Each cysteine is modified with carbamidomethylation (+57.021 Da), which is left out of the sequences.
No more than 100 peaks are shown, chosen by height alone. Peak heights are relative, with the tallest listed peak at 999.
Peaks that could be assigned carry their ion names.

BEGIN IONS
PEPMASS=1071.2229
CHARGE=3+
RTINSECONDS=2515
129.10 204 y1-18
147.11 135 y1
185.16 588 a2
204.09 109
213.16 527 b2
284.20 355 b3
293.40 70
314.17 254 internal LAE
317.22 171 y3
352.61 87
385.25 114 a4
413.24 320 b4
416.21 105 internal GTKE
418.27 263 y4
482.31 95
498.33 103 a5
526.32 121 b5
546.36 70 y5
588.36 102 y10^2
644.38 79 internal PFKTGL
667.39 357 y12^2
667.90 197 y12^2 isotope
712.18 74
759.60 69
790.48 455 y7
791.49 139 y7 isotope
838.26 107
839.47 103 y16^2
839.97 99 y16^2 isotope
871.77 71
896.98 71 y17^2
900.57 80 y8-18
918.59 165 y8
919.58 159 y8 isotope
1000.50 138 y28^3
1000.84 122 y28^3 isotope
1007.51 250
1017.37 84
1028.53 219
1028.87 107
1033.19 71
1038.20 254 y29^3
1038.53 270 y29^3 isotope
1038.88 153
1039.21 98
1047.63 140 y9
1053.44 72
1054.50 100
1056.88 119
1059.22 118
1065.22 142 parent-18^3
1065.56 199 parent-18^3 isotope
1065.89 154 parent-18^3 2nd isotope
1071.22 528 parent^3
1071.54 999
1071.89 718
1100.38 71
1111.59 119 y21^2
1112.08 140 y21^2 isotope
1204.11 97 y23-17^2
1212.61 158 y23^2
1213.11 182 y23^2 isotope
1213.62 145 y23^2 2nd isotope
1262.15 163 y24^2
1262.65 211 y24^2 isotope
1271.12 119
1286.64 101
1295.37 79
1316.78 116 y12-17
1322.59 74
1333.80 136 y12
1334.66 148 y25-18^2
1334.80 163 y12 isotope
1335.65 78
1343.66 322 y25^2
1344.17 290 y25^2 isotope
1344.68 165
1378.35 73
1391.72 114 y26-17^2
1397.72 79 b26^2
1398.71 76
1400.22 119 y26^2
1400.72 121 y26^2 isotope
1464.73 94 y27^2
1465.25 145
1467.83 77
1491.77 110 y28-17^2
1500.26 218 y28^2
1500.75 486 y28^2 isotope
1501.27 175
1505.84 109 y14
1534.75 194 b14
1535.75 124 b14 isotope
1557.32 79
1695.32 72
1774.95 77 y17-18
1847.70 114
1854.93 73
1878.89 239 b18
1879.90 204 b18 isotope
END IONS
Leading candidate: VLAELYVSDREGSDATGDGTKEKPFKTGLK [very strong]
Modified residues: none; Chemical formula: C140H227N37O49; Precursor error: +1.9 ppm; Bonds covered: 20 of 29; Protein match: Asparagine--tRNA ligase, cytoplasmic (NARS1, O43776); Protein positions: 2-31; Species: Homo sapiens; Measured neutral mass: 3210.647 Da

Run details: Organism(s): Homo sapiens. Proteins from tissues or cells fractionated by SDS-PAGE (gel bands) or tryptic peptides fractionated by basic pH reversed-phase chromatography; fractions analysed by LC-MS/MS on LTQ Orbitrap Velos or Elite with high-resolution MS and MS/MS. Conditions of this sample: clinical group: histologically normal; time: fetal; material: ovary; extract: basic reversed-phase peptide fractionation; method: basic reversed-phase fractionation, LTQ Orbitrap Elite; fraction: 21. Digestion protease: trypsin. Acquired with HCD fragmentation.